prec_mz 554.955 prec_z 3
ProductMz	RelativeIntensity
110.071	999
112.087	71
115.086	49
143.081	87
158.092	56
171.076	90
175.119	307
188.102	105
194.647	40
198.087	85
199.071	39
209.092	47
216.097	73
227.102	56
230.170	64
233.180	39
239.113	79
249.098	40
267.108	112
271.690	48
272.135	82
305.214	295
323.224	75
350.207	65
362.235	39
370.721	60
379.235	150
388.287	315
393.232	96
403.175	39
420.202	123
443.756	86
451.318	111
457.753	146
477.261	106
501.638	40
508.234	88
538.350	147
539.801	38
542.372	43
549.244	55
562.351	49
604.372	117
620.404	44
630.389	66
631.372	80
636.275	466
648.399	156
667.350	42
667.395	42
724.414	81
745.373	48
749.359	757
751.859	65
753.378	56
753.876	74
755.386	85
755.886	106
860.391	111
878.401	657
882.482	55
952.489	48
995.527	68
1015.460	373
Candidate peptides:
  NTK[TMTpro]HEISEMNR (prob. 99%)
Molecular formula: C62[13C]7H116N20[15N]2O23S; Share of listed intensity explained: 67%; From protein: Keratin, type II cytoskeletal 5 (KRT5, P13647); Position in protein: 381-391; Taxon: Homo sapiens; Measured neutral mass: 1661.843 Da
Annotation:
110.071 → immonium H
112.087 → immonium R-NH3
158.092 → y1-NH3
175.119 → y1
188.102 → a2
198.087 → b2-H2O
199.071 → b2-NH3
216.097 → b2
239.113 → int HE-CO
249.098 → int HE-H2O
267.108 → int HE
272.135 → y2-NH3
305.214 → tag ion
393.232 → b4²⁺
403.175 → y3-NH3
420.202 → y3
457.753 → b5²⁺
508.234 → y8²⁺
549.244 → y4
620.404 → a3
630.389 → b3-H2O
631.372 → b3-NH3
636.275 → y5
648.399 → b3
749.359 → y6
860.391 → y7-H2O
878.401 → y7
1015.460 → y8

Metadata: Source species: Homo sapiens. Cleavage enzyme: trypsin. MS/MS on Orbitrap Exploris 480, fragmentation by HCD.